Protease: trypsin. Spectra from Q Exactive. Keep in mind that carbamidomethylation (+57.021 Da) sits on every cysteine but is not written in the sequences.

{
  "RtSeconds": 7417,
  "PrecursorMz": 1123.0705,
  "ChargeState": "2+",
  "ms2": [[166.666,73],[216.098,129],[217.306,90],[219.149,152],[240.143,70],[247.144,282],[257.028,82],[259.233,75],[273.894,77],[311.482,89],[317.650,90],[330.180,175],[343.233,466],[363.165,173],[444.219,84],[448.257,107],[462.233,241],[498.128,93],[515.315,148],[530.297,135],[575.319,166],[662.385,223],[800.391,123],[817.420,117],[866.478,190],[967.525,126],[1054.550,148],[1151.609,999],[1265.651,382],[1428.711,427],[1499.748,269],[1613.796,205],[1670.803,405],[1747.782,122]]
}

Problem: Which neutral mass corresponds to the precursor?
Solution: In daltons, 2244.126, from (m/z − 1.00728) × 2.

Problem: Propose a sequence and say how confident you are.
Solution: VFTNIGNAYNPSTGFFTAPVK, probability 99%

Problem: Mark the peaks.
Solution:
y11 1151.609
y3 343.233
y13 1428.711
y16 1670.803
y12 1265.651
b2 247.144
y14 1499.748
b4 462.233
y6 662.385
y15 1613.796
y8 866.478
b3-H2O 330.180
int(FTN) 363.165
b5 575.319
a2 219.149
y5 515.315
y10 1054.550
int(TN) 216.098
y9 967.525
b8-NH3 800.391
b8 817.420
b4-H2O 444.219

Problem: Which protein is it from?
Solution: C1q domain-containing protein (A0A671X089), residues 289 to 309; the same sequence is also encoded elsewhere (other genes: 37).